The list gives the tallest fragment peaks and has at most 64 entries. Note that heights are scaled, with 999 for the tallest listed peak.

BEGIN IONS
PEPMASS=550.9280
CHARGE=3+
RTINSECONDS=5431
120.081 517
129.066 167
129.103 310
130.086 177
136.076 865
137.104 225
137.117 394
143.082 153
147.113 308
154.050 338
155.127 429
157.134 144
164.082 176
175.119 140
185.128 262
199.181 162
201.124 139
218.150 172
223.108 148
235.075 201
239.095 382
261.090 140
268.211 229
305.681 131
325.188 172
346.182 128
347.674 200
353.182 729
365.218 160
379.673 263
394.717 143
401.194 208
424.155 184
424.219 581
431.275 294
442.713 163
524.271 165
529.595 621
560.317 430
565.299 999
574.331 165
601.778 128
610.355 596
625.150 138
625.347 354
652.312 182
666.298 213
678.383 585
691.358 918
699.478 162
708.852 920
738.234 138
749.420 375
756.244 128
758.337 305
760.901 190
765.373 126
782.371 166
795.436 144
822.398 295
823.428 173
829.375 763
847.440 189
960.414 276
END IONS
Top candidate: SM[Oxidation]LR[Label:13C(6)15N(4)]EDAMMEYLK[Label:13C(6)15N(2)]
Match probability: 0.99
Mods: oxidation on M2, a heavy SILAC label on R4 and a heavy SILAC label on K13
Molecular formula: C56[13C]12H113N11[15N]6O23S3
Precursor error: +2.4 ppm
Bonds covered: 10 of 12
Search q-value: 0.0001
Measured neutral mass: 1649.762 Da
Order not shown by the fragments: R4-D6
Fragment assignments: y11++ = 708.85 | y5+ = 691.36 | Y immonium = 136.08 | b7+ = 829.38 | precursor-CH4SO+++ = 529.60 | y4+ = 560.32 | y1+ = 155.13 | y1-H2O+ = 137.12 | b6+ = 758.34 | y6+ = 822.40 | y3+ = 431.28 | b8+ = 960.41 | b6++ = 379.67 | y2+ = 268.21 | b2+ = 235.08 | internal-MEY = 424.16 | y10++ = 652.31 | y12++ = 782.37 | internal-LR[Label:13C(6)15N(4)]ED = 524.27 | y5++ = 346.18 | b7-CH4SO+ = 765.37

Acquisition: Sample from Drosophila melanogaster. Recorded for this sample: strain: S2R+; material: cells; silac mix: Hakai knockdown (heavy) vs lacZ control knockdown (light), forward. The enzyme used for digestion was trypsin. Peptides were fragmented with HCD and the spectra were recorded on Q Exactive Plus.